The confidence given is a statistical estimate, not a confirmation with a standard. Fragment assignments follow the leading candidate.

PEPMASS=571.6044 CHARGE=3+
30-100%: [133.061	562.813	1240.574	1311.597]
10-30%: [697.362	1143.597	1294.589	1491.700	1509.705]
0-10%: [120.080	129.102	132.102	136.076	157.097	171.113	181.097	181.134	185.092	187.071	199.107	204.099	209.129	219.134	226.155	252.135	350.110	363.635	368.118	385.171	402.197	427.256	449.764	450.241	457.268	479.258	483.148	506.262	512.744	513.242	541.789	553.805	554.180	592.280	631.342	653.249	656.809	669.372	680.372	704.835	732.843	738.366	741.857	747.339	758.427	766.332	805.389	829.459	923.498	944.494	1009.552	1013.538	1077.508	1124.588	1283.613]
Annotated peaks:
mz,ion
1311.597,b12
1240.574,b11
133.061,y1
1491.700,b14-H2O
1509.705,b14
1294.589,b12-NH3
1283.613,a12
204.099,y2
120.080,Imm-F
483.148,b4
368.118,b3
181.097,int. PT-H2O
385.171,y4-NH3
653.249,b6
554.180,b5
187.071,y2-NH3
171.113,int. AV
199.107,int. PT
704.835,b13²⁺
592.280,b10²⁺
350.110,b3-H2O
766.332,b7
402.197,y4
Top candidate: DDHDAVLRFNGAPTAN
Est. probability: 0.99
Mods: none
Formula: C72H109N23O26
Error: -0.0 ppm
Explained intensity: 58%
Backbone bonds with an ion: 11 of 15
Protein match: Beta-galactoside alpha-2,6-sialyltransferase 1 (ST6GAL1, P15907)
Protein positions: 203-218
Species: Homo sapiens

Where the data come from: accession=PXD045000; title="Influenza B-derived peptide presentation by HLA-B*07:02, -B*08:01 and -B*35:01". The sample originates from Homo sapiens. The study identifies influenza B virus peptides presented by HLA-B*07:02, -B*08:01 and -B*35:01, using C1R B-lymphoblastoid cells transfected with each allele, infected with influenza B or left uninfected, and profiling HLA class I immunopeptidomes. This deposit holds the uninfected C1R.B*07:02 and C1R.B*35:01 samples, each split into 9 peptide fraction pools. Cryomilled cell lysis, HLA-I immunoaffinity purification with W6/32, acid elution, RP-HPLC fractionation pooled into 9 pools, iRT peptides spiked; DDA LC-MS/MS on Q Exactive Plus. The samples were not digested with a protease.